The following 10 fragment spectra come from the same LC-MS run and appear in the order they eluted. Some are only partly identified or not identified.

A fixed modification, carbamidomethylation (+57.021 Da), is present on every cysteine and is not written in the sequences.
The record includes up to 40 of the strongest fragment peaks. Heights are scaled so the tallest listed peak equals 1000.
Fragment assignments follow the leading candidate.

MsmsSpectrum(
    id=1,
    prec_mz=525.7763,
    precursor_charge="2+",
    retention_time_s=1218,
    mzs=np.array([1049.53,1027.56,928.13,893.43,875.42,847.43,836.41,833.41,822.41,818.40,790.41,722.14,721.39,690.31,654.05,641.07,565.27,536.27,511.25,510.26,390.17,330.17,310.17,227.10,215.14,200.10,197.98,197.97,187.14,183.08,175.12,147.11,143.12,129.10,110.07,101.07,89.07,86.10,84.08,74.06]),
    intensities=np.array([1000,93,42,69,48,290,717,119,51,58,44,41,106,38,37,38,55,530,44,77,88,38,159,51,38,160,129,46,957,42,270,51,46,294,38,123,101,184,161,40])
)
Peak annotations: y1+ 147.11; y2+ 310.17; y4+ 536.27; y6+ 721.39; y7+ 836.41; b2+ 215.14; b3+ 330.17; y1-H2O+ 129.10; y7-H2O+ 818.40; a1+ 74.06; a2+ 187.14; PE internal 227.10; PEY internal 390.17; imm. K-NH3 84.08; imm. L/I 86.10
Best candidate: TIDGKPEYK
P(correct): 98%
Mass error: -1.2 ppm

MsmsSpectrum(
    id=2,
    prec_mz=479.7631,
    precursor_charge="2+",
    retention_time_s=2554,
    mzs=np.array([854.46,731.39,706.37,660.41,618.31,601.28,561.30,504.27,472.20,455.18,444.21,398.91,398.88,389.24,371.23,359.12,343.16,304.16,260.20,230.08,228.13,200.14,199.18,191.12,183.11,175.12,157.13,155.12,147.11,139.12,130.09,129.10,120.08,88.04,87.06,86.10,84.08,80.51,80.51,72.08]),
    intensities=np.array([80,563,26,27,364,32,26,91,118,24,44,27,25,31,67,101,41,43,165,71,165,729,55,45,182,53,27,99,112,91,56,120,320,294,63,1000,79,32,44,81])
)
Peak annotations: y1+ 147.11; y2+ 260.20; y3+ 389.24; y4+ 504.27; y5+ 618.31; y6+ 731.39; b2+ 228.13; y1-H2O+ 129.10; y1-NH3+ 130.09; y3-H2O+ 371.23; y5-NH3+ 601.28; a1+ 87.06; a2+ 200.14; ND internal 230.08; IND internal 343.16; NDE internal 359.12; INDE internal 472.20; imm. K-NH3 84.08; imm. L/I 86.10; imm. D 88.04
Best candidate: NLINDELK
P(correct): 99%
Mass error: -1.5 ppm

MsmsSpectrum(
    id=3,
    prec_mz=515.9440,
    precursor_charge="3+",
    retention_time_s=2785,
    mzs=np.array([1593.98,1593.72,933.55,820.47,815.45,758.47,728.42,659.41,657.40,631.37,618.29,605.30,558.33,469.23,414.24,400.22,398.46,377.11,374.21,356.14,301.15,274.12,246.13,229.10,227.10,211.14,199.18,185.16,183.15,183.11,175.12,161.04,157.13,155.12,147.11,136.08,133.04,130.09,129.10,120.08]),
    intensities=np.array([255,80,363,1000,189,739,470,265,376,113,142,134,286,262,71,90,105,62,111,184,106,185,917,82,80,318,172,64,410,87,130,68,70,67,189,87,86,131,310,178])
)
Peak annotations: y1+ 147.11; y5+ 631.37; y6+ 728.42; y7+ 815.45; b5+ 618.29; y1-H2O+ 129.10; y1-NH3+ 130.09
Best candidate: LKM[Oxidation]NDLSPEELIK
P(correct): 90%
Mass error: -1.2 ppm

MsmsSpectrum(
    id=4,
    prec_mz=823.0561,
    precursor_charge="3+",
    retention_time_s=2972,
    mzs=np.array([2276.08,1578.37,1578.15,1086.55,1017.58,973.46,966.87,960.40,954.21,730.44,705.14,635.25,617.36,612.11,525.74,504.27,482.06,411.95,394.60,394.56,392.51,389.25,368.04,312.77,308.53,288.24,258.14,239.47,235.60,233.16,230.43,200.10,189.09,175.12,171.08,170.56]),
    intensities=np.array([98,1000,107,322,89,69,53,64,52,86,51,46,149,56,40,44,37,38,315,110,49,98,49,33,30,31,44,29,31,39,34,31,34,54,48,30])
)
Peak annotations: y1+ 175.12; y3+ 389.25; y4+ 504.27; y5+ 617.36; y6+ 730.44; b2+ 189.09; b2-H2O+ 171.08
Best candidate: TSTSDESQRQDTDANTLIDLTR
P(correct): 90%
Mass error: -0.2 ppm

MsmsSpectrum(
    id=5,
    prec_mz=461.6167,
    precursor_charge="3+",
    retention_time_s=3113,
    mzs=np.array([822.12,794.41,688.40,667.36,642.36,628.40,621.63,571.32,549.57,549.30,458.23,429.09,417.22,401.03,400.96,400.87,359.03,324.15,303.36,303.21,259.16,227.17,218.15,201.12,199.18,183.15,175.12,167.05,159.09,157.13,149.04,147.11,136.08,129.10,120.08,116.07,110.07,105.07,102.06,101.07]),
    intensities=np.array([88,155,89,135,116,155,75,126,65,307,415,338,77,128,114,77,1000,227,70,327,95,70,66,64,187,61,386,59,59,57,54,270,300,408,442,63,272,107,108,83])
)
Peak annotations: y1+ 175.12; y4+ 458.23; y5+ 571.32; y6+ 642.36; b6+ 628.40; imm. E 102.06
Best candidate: KLTTIALALGPER
P(correct): 90%
Mass error: -0.7 ppm

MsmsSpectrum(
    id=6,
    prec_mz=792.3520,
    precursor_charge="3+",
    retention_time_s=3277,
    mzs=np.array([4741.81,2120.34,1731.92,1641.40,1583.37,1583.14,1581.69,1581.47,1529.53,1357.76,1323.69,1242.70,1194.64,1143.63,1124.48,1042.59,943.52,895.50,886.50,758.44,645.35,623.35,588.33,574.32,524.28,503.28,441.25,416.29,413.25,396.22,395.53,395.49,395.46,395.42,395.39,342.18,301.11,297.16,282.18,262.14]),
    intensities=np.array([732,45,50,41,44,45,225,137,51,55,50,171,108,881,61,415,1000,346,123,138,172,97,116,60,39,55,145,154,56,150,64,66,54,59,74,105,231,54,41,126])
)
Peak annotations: y2+ 262.14; y5+ 503.28; y6+ 574.32; y7+ 645.35; y8+ 758.44; y9+ 895.50; y12+ 1194.64; y13+ 1323.69; b3+ 301.11
Best candidate: NADMSEEM[Oxidation]QEDAIHIAAGAIDK
P(correct): 50%
Other candidates: NADM[Oxidation]SEEMQEDAIHIAAGAIDK (confidence 40%)
Likely interfering peptide: AGVNVTVGGLQGDGVLK [z=2] - b4+ 342.18; y4+ 416.29; b5+ 441.25; y6+ 588.33; y9+ 886.50; y10+ 943.52; y11+ 1042.59; y12+ 1143.63; y13+ 1242.70

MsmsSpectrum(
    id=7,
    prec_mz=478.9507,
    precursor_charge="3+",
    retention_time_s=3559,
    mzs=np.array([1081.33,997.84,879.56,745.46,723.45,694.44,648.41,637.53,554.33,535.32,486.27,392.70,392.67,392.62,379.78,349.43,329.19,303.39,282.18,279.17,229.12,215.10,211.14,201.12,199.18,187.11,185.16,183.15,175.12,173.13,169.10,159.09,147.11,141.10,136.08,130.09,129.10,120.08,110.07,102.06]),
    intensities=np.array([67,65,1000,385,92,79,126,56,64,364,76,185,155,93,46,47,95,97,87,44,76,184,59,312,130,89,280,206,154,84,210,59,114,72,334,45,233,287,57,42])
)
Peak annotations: y1+ 175.12; y3+ 329.19; y8+ 879.56; y10++ 554.33; b2+ 215.10; y6-NH3+ 694.44; a2+ 187.11; PAL internal 282.18
Best candidate: VDILDPALLRPGR
P(correct): 75%

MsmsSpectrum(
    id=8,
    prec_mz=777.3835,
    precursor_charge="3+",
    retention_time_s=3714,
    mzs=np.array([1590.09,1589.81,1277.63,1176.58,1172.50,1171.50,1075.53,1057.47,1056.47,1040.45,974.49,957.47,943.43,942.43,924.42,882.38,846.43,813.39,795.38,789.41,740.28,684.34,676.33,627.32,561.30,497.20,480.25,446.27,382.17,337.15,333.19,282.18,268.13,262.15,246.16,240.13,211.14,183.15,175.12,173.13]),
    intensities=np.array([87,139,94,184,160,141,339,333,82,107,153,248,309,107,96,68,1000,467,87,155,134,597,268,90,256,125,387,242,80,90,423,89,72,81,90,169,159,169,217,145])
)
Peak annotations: y1+ 175.12; y2+ 262.15; y3+ 333.19; y4+ 446.27; y5+ 561.30; y6+ 676.33; y7+ 789.41; y8+ 846.43; y9+ 974.49; y10+ 1075.53; y11+ 1176.58; y12+ 1277.63; y9-NH3+ 957.47; y18-NH3++ 924.42; PL-CO internal 183.15; PL internal 211.14; PLA internal 282.18
Best candidate: GVVPLAGTDNETTTQGLDDLASR
P(correct): 99%
Mass error: -4.7 ppm

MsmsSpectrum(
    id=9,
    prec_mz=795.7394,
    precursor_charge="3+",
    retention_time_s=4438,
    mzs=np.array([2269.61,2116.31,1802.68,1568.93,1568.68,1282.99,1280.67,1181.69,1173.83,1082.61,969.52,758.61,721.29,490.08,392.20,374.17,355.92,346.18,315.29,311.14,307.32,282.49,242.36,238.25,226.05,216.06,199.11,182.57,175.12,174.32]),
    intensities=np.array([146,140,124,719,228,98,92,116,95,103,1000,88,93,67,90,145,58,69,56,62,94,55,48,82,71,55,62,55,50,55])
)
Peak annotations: y1+ 175.12; y9+ 969.52; y10+ 1082.61; y11+ 1181.69; b3+ 374.17; b6+ 721.29; a3+ 346.18
Best candidate: [Gln->pyro-Glu]-QYVMDTLNAGQVIPGYGHAVLR
P(correct): 90%
Mass error: +0.7 ppm

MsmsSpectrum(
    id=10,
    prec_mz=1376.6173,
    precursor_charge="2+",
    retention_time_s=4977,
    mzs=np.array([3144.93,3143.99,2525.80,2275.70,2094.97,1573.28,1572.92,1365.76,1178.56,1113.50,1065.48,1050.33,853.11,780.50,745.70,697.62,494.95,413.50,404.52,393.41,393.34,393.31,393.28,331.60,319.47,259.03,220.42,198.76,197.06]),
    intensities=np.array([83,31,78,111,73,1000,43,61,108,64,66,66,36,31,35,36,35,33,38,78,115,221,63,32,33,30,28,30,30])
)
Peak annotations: y10+ 1065.48; y11+ 1178.56
Best candidate: NDQDSWDFENPLLLSTSLNESDGR
P(correct): 60%

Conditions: Sample source (organism): Schistosoma mansoni. Sample details: material: esophageal fragment of adult worm; time: adult, 45 days after mouse infection. The digestion used trypsin. Instrument = Q Exactive HF.